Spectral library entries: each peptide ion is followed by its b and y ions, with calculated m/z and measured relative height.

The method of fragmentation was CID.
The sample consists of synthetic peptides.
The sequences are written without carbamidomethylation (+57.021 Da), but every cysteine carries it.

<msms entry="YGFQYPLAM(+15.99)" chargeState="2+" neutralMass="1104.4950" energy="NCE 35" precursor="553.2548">
<msms>
<p peak_mz="166.053" h="86" ann="y1"/>
<p peak_mz="221.092" h="7" ann="b2"/>
<p peak_mz="237.090" h="68" ann="y2"/>
<p peak_mz="350.174" h="37" ann="y3"/>
<p peak_mz="368.160" h="32" ann="b3"/>
<p peak_mz="447.227" h="999" ann="y4"/>
<p peak_mz="496.219" h="290" ann="b4"/>
<p peak_mz="610.291" h="266" ann="y5"/>
<p peak_mz="659.282" h="750" ann="b5"/>
<p peak_mz="738.349" h="27" ann="y6"/>
<p peak_mz="756.335" h="31" ann="b6"/>
<p peak_mz="869.419" h="74" ann="b7"/>
<p peak_mz="885.417" h="10" ann="y7"/>
<p peak_mz="940.456" h="207" ann="b8"/>
<p peak_mz="942.439" h="14" ann="y8"/>
</msms>
</msms>

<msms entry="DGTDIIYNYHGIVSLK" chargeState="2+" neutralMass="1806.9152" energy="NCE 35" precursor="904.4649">
<msms>
<p peak_mz="260.197" h="18" ann="y2"/>
<p peak_mz="274.103" h="4" ann="b3"/>
<p peak_mz="347.229" h="90" ann="y3"/>
<p peak_mz="389.130" h="36" ann="b4"/>
<p peak_mz="446.297" h="118" ann="y4"/>
<p peak_mz="458.766" h="5" ann="y8++"/>
<p peak_mz="502.214" h="103" ann="b5"/>
<p peak_mz="515.788" h="7" ann="y9++"/>
<p peak_mz="559.381" h="40" ann="y5"/>
<p peak_mz="597.319" h="112" ann="y10++"/>
<p peak_mz="615.298" h="113" ann="b6"/>
<p peak_mz="616.403" h="258" ann="y6"/>
<p peak_mz="625.278" h="4" ann="b11++"/>
<p peak_mz="653.861" h="53" ann="y11++"/>
<p peak_mz="710.403" h="182" ann="y12++"/>
<p peak_mz="753.462" h="300" ann="y7"/>
<p peak_mz="767.917" h="71" ann="y13++"/>
<p peak_mz="778.362" h="38" ann="b7"/>
<p peak_mz="818.441" h="116" ann="y14++"/>
<p peak_mz="846.951" h="464" ann="y15++"/>
<p peak_mz="892.405" h="97" ann="b8"/>
<p peak_mz="916.525" h="162" ann="y8"/>
<p peak_mz="1030.568" h="327" ann="y9"/>
<p peak_mz="1055.468" h="95" ann="b9"/>
<p peak_mz="1192.527" h="216" ann="b10"/>
<p peak_mz="1193.631" h="999" ann="y10"/>
<p peak_mz="1249.548" h="49" ann="b11"/>
<p peak_mz="1306.715" h="446" ann="y11"/>
<p peak_mz="1362.632" h="141" ann="b12"/>
<p peak_mz="1419.799" h="29" ann="y12"/>
<p peak_mz="1461.701" h="239" ann="b13"/>
<p peak_mz="1534.826" h="20" ann="y13"/>
<p peak_mz="1548.733" h="16" ann="b14"/>
<p peak_mz="1635.874" h="7" ann="y14"/>
</msms>
</msms>

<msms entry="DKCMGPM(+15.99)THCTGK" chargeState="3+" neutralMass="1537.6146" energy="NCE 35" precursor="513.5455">
<msms>
<p peak_mz="147.113" h="5" ann="y1"/>
<p peak_mz="153.095" h="8" ann="y3++"/>
<p peak_mz="204.134" h="6" ann="y2"/>
<p peak_mz="244.129" h="66" ann="b2"/>
<p peak_mz="268.104" h="3" ann="b4++"/>
<p peak_mz="301.639" h="45" ann="y5++"/>
<p peak_mz="305.182" h="40" ann="y3"/>
<p peak_mz="345.141" h="22" ann="b6++"/>
<p peak_mz="352.163" h="39" ann="y6++"/>
<p peak_mz="404.160" h="65" ann="b3"/>
<p peak_mz="418.659" h="1" ann="b7++"/>
<p peak_mz="425.681" h="7" ann="y7++"/>
<p peak_mz="465.213" h="110" ann="y4"/>
<p peak_mz="469.182" h="98" ann="b8++"/>
<p peak_mz="474.207" h="93" ann="y8++"/>
<p peak_mz="502.718" h="454" ann="y9++"/>
<p peak_mz="535.200" h="38" ann="b4"/>
<p peak_mz="537.712" h="29" ann="b9++"/>
<p peak_mz="568.238" h="207" ann="y10++"/>
<p peak_mz="592.222" h="42" ann="b5"/>
<p peak_mz="602.271" h="61" ann="y5"/>
<p peak_mz="648.254" h="999" ann="y11++"/>
<p peak_mz="668.251" h="47" ann="b11++"/>
<p peak_mz="696.762" h="67" ann="b12++"/>
<p peak_mz="703.319" h="48" ann="y6"/>
<p peak_mz="712.301" h="7" ann="y12++"/>
<p peak_mz="836.310" h="8" ann="b7"/>
<p peak_mz="850.355" h="8" ann="y7"/>
<p peak_mz="937.358" h="4" ann="b8"/>
<p peak_mz="947.407" h="7" ann="y8"/>
<p peak_mz="1004.429" h="17" ann="y9"/>
<p peak_mz="1074.417" h="2" ann="b9"/>
</msms>
</msms>

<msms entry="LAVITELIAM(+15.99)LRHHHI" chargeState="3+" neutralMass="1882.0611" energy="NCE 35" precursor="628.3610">
<msms>
<p peak_mz="185.128" h="40" ann="b2"/>
<p peak_mz="269.161" h="12" ann="y2"/>
<p peak_mz="272.143" h="7" ann="y4++"/>
<p peak_mz="284.197" h="74" ann="b3"/>
<p peak_mz="350.194" h="12" ann="y5++"/>
<p peak_mz="397.281" h="39" ann="b4"/>
<p peak_mz="406.220" h="19" ann="y3"/>
<p peak_mz="480.253" h="67" ann="y7++"/>
<p peak_mz="498.329" h="66" ann="b5"/>
<p peak_mz="515.772" h="173" ann="y8++"/>
<p peak_mz="543.279" h="54" ann="y4"/>
<p peak_mz="572.314" h="380" ann="y9++"/>
<p peak_mz="628.856" h="1" ann="y10++"/>
<p peak_mz="693.377" h="176" ann="y11++"/>
<p peak_mz="699.380" h="30" ann="y5"/>
<p peak_mz="739.432" h="19" ann="b13++"/>
<p peak_mz="740.455" h="48" ann="b7"/>
<p peak_mz="743.901" h="497" ann="y12++"/>
<p peak_mz="800.443" h="846" ann="y13++"/>
<p peak_mz="807.961" h="29" ann="b14++"/>
<p peak_mz="812.464" h="41" ann="y6"/>
<p peak_mz="849.977" h="999" ann="y14++"/>
<p peak_mz="853.539" h="28" ann="b8"/>
<p peak_mz="876.491" h="142" ann="b15++"/>
<p peak_mz="885.496" h="198" ann="y15++"/>
<p peak_mz="924.576" h="11" ann="b9"/>
<p peak_mz="959.499" h="10" ann="y7"/>
<p peak_mz="1030.536" h="7" ann="y8"/>
<p peak_mz="1071.612" h="10" ann="b10"/>
<p peak_mz="1143.620" h="6" ann="y9"/>
<p peak_mz="1184.696" h="1" ann="b11"/>
<p peak_mz="1256.704" h="1" ann="y10"/>
<p peak_mz="1340.797" h="1" ann="b12"/>
</msms>
</msms>

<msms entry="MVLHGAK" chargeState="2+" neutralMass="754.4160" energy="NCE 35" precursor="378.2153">
<msms>
<p peak_mz="147.113" h="147" ann="y1"/>
<p peak_mz="218.150" h="18" ann="y2"/>
<p peak_mz="231.116" h="272" ann="b2"/>
<p peak_mz="241.133" h="28" ann="b4++"/>
<p peak_mz="263.161" h="59" ann="y5++"/>
<p peak_mz="275.171" h="115" ann="y3"/>
<p peak_mz="305.163" h="56" ann="b6++"/>
<p peak_mz="312.695" h="192" ann="y6++"/>
<p peak_mz="344.200" h="98" ann="b3"/>
<p peak_mz="412.230" h="167" ann="y4"/>
<p peak_mz="481.259" h="256" ann="b4"/>
<p peak_mz="525.314" h="999" ann="y5"/>
<p peak_mz="609.318" h="100" ann="b6"/>
<p peak_mz="624.383" h="366" ann="y6"/>
</msms>
</msms>

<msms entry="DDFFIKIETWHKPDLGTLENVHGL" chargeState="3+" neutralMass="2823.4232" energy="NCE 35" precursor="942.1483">
<msms>
<p peak_mz="270.150" h="1" ann="y5++"/>
<p peak_mz="326.182" h="93" ann="y3"/>
<p peak_mz="378.130" h="118" ann="b3"/>
<p peak_mz="391.214" h="5" ann="y7++"/>
<p peak_mz="425.251" h="23" ann="y4"/>
<p peak_mz="440.234" h="6" ann="b7++"/>
<p peak_mz="470.248" h="7" ann="y9++"/>
<p peak_mz="525.198" h="135" ann="b4"/>
<p peak_mz="539.294" h="42" ann="y5"/>
<p peak_mz="555.279" h="11" ann="b9++"/>
<p peak_mz="584.304" h="12" ann="y11++"/>
<p peak_mz="632.830" h="37" ann="y12++"/>
<p peak_mz="638.282" h="100" ann="b5"/>
<p peak_mz="648.319" h="5" ann="b10++"/>
<p peak_mz="668.336" h="58" ann="y6"/>
<p peak_mz="696.878" h="91" ann="y13++"/>
<p peak_mz="716.848" h="103" ann="b11++"/>
<p peak_mz="765.407" h="90" ann="y14++"/>
<p peak_mz="766.377" h="33" ann="b6"/>
<p peak_mz="780.896" h="999" ann="b12++"/>
<p peak_mz="781.420" h="999" ann="y7"/>
<p peak_mz="829.422" h="82" ann="b13++"/>
<p peak_mz="858.447" h="75" ann="y15++"/>
<p peak_mz="879.461" h="545" ann="b7"/>
<p peak_mz="882.468" h="55" ann="y8"/>
<p peak_mz="886.936" h="236" ann="b14++"/>
<p peak_mz="908.971" h="89" ann="y16++"/>
<p peak_mz="971.989" h="24" ann="b16++"/>
<p peak_mz="973.492" h="115" ann="y17++"/>
<p peak_mz="1008.504" h="77" ann="b8"/>
<p peak_mz="1022.512" h="45" ann="b17++"/>
<p peak_mz="1030.034" h="240" ann="y18++"/>
<p peak_mz="1052.573" h="181" ann="y10"/>
<p peak_mz="1079.054" h="38" ann="b18++"/>
<p peak_mz="1094.081" h="334" ann="y19++"/>
<p peak_mz="1109.551" h="35" ann="b9"/>
<p peak_mz="1143.576" h="128" ann="b19++"/>
<p peak_mz="1150.624" h="186" ann="y20++"/>
<p peak_mz="1167.600" h="32" ann="y11"/>
<p peak_mz="1200.597" h="105" ann="b20++"/>
<p peak_mz="1224.158" h="69" ann="y21++"/>
<p peak_mz="1250.131" h="589" ann="b21++"/>
<p peak_mz="1264.653" h="819" ann="y12"/>
<p peak_mz="1295.631" h="53" ann="b10"/>
<p peak_mz="1297.692" h="39" ann="y22++"/>
<p peak_mz="1318.661" h="17" ann="b22++"/>
<p peak_mz="1392.748" h="46" ann="y13"/>
<p peak_mz="1432.690" h="126" ann="b11"/>
<p peak_mz="1529.807" h="10" ann="y14"/>
<p peak_mz="1560.785" h="35" ann="b12"/>
<p peak_mz="1657.837" h="2" ann="b13"/>
<p peak_mz="1715.886" h="6" ann="y15"/>
<p peak_mz="1772.864" h="4" ann="b14"/>
<p peak_mz="1816.934" h="1" ann="y16"/>
<p peak_mz="1885.948" h="2" ann="b15"/>
<p peak_mz="1942.970" h="1" ann="b16"/>
</msms>
</msms>

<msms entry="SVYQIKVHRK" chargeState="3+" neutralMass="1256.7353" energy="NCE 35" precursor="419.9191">
<msms>
<p peak_mz="147.113" h="3" ann="y1"/>
<p peak_mz="152.111" h="1" ann="y2++"/>
<p peak_mz="187.108" h="58" ann="b2"/>
<p peak_mz="220.640" h="2" ann="y3++"/>
<p peak_mz="270.174" h="4" ann="y4++"/>
<p peak_mz="303.214" h="3" ann="y2"/>
<p peak_mz="334.222" h="7" ann="y5++"/>
<p peak_mz="350.171" h="3" ann="b3"/>
<p peak_mz="360.208" h="2" ann="b6++"/>
<p peak_mz="390.764" h="34" ann="y6++"/>
<p peak_mz="409.742" h="3" ann="b7++"/>
<p peak_mz="440.273" h="6" ann="y3"/>
<p peak_mz="454.793" h="35" ann="y7++"/>
<p peak_mz="478.230" h="3" ann="b4"/>
<p peak_mz="478.272" h="3" ann="b8++"/>
<p peak_mz="536.325" h="999" ann="y8++"/>
<p peak_mz="539.341" h="11" ann="y4"/>
<p peak_mz="556.322" h="10" ann="b9++"/>
<p peak_mz="585.859" h="12" ann="y9++"/>
<p peak_mz="591.314" h="4" ann="b5"/>
<p peak_mz="667.436" h="2" ann="y5"/>
<p peak_mz="719.409" h="1" ann="b6"/>
<p peak_mz="780.520" h="2" ann="y6"/>
<p peak_mz="818.477" h="1" ann="b7"/>
<p peak_mz="955.536" h="1" ann="b8"/>
</msms>
</msms>

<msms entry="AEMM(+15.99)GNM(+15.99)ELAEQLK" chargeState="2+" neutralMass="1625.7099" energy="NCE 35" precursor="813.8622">
<msms>
<p peak_mz="260.197" h="35" ann="y2"/>
<p peak_mz="332.127" h="23" ann="b3"/>
<p peak_mz="388.255" h="90" ann="y3"/>
<p peak_mz="479.163" h="70" ann="b4"/>
<p peak_mz="489.252" h="2" ann="y8++"/>
<p peak_mz="517.298" h="227" ann="y4"/>
<p peak_mz="536.184" h="17" ann="b5"/>
<p peak_mz="546.274" h="3" ann="y9++"/>
<p peak_mz="574.784" h="6" ann="y10++"/>
<p peak_mz="588.335" h="372" ann="y5"/>
<p peak_mz="648.302" h="334" ann="y11++"/>
<p peak_mz="650.227" h="29" ann="b6"/>
<p peak_mz="701.419" h="142" ann="y6"/>
<p peak_mz="713.822" h="999" ann="y12++"/>
<p peak_mz="778.344" h="22" ann="y13++"/>
<p peak_mz="797.263" h="56" ann="b7"/>
<p peak_mz="830.462" h="135" ann="y7"/>
<p peak_mz="926.305" h="57" ann="b8"/>
<p peak_mz="977.497" h="101" ann="y8"/>
<p peak_mz="1039.389" h="165" ann="b9"/>
<p peak_mz="1091.540" h="80" ann="y9"/>
<p peak_mz="1110.426" h="153" ann="b10"/>
<p peak_mz="1148.562" h="452" ann="y10"/>
<p peak_mz="1239.469" h="147" ann="b11"/>
<p peak_mz="1295.597" h="81" ann="y11"/>
<p peak_mz="1367.528" h="80" ann="b12"/>
<p peak_mz="1426.637" h="28" ann="y12"/>
<p peak_mz="1480.612" h="108" ann="b13"/>
</msms>
</msms>